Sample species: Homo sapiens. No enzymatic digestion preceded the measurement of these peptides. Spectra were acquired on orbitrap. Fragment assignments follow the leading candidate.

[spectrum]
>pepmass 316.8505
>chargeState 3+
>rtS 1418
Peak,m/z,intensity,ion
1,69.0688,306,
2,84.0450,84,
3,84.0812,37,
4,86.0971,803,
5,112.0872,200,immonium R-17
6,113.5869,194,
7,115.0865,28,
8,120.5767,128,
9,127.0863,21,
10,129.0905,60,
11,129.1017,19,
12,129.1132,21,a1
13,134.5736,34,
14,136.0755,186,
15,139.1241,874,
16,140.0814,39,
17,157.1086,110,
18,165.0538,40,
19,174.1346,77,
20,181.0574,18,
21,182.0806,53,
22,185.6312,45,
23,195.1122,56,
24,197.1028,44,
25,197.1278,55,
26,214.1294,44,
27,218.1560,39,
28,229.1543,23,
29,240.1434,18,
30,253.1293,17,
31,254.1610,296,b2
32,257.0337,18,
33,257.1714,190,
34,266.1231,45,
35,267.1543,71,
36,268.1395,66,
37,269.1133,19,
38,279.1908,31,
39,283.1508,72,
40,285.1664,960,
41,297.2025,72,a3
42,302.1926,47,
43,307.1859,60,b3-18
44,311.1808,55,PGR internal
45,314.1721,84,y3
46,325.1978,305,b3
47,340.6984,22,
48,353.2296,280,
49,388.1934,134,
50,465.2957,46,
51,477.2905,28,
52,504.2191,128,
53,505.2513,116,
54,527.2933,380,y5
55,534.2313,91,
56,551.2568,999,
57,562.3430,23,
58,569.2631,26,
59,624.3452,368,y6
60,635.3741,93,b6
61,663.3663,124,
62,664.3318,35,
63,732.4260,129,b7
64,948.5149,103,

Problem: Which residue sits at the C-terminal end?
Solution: Threonine, i.e. T.

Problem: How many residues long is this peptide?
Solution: A total of 9 residues.

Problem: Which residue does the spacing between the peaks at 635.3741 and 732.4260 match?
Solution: Peak-to-peak difference 97.0519; matches proline (P), residue mass 97.0528.

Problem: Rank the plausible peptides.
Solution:
1) RPAPGRPPT (very strong)

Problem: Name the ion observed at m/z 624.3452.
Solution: The peak at m/z 624.3452 is assigned to y6, which represents the last 6 residues (PGRPPT), charge 1+.

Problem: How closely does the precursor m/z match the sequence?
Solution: Using the theoretical m/z of 316.8506, one obtains an error of -0.4 ppm.